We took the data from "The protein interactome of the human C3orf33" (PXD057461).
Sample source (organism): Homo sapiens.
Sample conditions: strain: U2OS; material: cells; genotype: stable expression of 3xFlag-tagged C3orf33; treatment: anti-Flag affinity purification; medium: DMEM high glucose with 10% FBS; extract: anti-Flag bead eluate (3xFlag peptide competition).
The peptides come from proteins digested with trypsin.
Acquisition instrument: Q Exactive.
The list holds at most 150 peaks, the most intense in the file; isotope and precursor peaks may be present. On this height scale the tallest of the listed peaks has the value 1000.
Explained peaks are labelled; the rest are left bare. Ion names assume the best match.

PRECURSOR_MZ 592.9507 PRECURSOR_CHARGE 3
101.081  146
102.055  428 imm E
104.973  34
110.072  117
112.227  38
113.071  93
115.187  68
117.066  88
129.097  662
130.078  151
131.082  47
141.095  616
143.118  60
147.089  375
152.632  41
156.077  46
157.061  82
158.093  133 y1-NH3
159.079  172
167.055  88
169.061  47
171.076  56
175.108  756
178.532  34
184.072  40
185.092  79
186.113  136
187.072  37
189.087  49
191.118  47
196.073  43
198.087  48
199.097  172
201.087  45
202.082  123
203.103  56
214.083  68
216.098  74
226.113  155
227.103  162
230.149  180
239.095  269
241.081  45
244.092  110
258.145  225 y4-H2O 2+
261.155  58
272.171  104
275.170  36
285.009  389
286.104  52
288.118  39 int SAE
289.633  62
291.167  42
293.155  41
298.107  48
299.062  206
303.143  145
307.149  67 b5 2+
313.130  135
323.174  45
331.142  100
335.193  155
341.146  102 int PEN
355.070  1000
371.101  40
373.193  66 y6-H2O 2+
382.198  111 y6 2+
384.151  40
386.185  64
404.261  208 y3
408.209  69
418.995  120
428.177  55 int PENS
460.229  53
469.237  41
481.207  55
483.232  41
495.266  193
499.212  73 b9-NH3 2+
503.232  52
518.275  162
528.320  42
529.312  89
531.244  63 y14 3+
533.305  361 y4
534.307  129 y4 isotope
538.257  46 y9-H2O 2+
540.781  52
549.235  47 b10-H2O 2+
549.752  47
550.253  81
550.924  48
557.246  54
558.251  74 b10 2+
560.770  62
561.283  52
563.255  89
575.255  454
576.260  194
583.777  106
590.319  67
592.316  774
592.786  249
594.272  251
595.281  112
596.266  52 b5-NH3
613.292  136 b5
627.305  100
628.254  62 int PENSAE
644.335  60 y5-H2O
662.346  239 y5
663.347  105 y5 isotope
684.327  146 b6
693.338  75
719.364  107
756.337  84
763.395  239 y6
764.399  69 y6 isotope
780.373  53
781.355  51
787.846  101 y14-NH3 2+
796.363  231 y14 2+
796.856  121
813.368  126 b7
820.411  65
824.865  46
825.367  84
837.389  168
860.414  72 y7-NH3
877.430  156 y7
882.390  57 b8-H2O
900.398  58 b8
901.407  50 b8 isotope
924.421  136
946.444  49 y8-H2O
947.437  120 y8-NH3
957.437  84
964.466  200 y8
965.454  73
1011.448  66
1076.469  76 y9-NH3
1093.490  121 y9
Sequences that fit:
1. [Carbamidomethyl]-KPENSAESNTEETKR, probability 60%
2. K[Carbamidomethyl]PENSAESNTEETKR, probability 10%
3. something else, probability 30%
Neutral mass: 1775.830 Da